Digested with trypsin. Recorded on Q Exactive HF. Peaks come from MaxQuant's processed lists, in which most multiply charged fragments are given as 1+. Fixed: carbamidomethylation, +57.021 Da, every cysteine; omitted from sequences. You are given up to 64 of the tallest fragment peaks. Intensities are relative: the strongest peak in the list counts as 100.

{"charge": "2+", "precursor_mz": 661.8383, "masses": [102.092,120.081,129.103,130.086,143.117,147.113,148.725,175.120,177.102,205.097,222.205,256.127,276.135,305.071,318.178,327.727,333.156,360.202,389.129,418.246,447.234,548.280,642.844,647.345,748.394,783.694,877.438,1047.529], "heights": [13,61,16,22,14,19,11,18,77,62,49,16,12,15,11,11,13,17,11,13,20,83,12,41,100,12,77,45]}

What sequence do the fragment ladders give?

Precursor: m/z 661.8383; charge: 2+; neutral mass: 1321.662 Da.

The y ions, taken from the C-terminus, build up from water plus a proton (19.018):
y1 175.120: +156.102 = R
y(n) 360.202: +185.082 = a gap consistent with A + N, or G + Q
y(n) 447.234: +87.032 = S
y(n) 548.280: +101.046 = T
y(n) 647.345: +99.065 = V
y(n) 748.394: +101.049 = T
y(n) 877.438: +129.044 = E
y(n) 1047.529: +170.091 = a gap consistent with A + V, or G + L/I
From the final y ion to the whole peptide (MH+): 275.14 = a gap consistent with F + Q, or K + M(+15.99)

b series read N-terminus first; origin at a proton (1.007):
b2 205.097: +204.090 = a gap consistent with F + G
b3 276.135: +71.038 = A
b4 333.156: +57.021 = G

b 333.156 plus y 877.438 differs from the neutral mass plus two protons by 113.08 = L/I

So far the sequence reads <204.090>AGLETVTS<185.082>R, with masses in place of the unread parts. Leu and Ile weigh the same, so both are written L.

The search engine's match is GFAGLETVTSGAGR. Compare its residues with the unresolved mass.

GF accounts for the 204.090 gap (calc. 204.090).
GAG accounts for the 185.082 gap (calc. 185.080).
The peptide's calculated mass is 1321.663 Da.

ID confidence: 0.99
Assignments:
120.081,immonium F
175.120,y1
177.102,a2
205.097,b2
276.135,b3
333.156,b4
360.202,y4
447.234,y5
548.280,y6
647.345,y7
748.394,y8
877.438,y9
1047.529,y11